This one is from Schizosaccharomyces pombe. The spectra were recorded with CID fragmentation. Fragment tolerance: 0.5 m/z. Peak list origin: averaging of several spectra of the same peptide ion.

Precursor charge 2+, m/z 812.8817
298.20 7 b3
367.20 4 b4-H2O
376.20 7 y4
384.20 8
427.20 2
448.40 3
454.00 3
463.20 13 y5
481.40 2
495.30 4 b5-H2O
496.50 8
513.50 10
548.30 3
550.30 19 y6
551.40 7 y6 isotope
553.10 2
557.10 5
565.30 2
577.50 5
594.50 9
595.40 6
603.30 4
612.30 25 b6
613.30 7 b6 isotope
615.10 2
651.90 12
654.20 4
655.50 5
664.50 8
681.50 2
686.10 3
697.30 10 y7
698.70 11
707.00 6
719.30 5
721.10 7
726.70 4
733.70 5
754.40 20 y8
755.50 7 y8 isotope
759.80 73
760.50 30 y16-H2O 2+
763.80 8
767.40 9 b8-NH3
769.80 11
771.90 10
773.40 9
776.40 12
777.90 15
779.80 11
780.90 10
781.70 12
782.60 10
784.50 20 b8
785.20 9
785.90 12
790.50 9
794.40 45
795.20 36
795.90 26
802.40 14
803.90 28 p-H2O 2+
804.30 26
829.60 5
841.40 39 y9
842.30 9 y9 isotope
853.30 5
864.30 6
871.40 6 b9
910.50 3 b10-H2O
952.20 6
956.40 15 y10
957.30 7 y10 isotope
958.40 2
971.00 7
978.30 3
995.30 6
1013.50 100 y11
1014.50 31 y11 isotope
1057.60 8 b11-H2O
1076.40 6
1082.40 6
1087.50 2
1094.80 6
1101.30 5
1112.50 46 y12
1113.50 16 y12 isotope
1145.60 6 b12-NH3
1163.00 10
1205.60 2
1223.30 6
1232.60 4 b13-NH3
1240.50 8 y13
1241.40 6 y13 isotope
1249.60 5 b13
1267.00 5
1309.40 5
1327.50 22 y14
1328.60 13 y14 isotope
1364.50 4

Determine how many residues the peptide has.
It has 17 residues.

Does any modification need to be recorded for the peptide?
No, none to report.

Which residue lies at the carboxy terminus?
R, arginine.

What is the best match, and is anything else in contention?
SPISQVGDSGFSSGSGR - 0.99

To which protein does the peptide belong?
N-alpha-acetyltransferase 35, NatC auxiliary subunit (mak10, Q9USY3), residues 136 to 152.

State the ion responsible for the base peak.
What appears at m/z 1013.50 is y11, namely the last 11 residues (GDSGFSSGSGR), charge 1+.